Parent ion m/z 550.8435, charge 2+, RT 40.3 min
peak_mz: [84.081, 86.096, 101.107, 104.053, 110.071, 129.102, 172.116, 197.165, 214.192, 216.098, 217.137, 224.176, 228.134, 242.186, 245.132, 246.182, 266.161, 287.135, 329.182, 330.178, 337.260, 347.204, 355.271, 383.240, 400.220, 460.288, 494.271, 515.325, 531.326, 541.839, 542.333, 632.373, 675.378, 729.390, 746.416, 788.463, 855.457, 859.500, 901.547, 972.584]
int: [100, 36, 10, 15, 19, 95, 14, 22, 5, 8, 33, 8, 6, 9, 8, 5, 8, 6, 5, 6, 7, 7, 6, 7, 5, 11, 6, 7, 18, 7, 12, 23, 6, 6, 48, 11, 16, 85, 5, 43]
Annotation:
y3: 347.20
y4: 460.29
y5: 531.33
y6: 632.37
y7: 746.42
y8: 859.50
y9: 972.58
b2: 242.19
b3: 355.27
y3-NH3: 330.18
y7-NH3: 729.39
b2-H2O: 224.18
b3-H2O: 337.26
a1: 101.11
a2: 214.19
prec-H2O 2+: 541.84
prec-NH3 2+: 542.33
int NT: 216.10
int LN: 228.13
int NTA: 287.14
int LNT: 329.18
int LNTA: 400.22
imm. K-NH3: 84.08
imm. L/I: 86.10
Best candidate: KLLNTAITRA
Probability correct: 99%
Next best: none in contention
Share of listed intensity explained: 63%
Bond coverage: 7 of 9
From protein: Probable helicase with zinc finger domain (HELZ, P42694)
Location: 1032-1041
Neutral mass: 1099.672 Da

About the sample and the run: Sample species: Homo sapiens. Recorded for this sample: run type: fraction series; strain: SK-N-MC expressing HLA-A*02:01; material: cells; health: Ewing sarcoma; treatment: interferon gamma; dose: 100 IU/mL; time: 24 h; extract: HLA class I peptides (bb7.2 immunoprecipitation); fraction: 6. The peptides were not produced by a protease digestion step. MS instrument: Orbitrap Fusion | fragmentation: HCD.